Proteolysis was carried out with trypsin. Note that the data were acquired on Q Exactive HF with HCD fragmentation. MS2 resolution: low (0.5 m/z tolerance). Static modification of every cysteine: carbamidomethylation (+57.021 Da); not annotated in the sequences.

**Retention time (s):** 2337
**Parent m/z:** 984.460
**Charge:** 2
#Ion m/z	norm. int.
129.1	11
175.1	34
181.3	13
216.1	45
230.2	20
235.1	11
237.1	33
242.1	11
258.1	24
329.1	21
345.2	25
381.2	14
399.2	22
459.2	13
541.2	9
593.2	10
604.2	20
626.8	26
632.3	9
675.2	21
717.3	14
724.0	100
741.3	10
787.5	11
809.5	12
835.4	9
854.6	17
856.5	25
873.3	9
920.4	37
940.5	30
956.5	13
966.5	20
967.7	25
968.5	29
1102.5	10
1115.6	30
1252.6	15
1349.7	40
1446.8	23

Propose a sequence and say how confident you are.
TYPCPPHFNHLGSDVAR (99%)

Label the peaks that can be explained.
175.1,y1
345.2,y3
604.2,y6
717.3,y7
854.6,y8
968.5,y9
1115.6,y10
1252.6,y11
1349.7,y12
1446.8,y13
724.0,y13 2+
835.4,b7-H2O
237.1,a2

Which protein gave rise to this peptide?
DNA-directed RNA polymerase, mitochondrial (POLRMT, O00411), residues 806 to 822.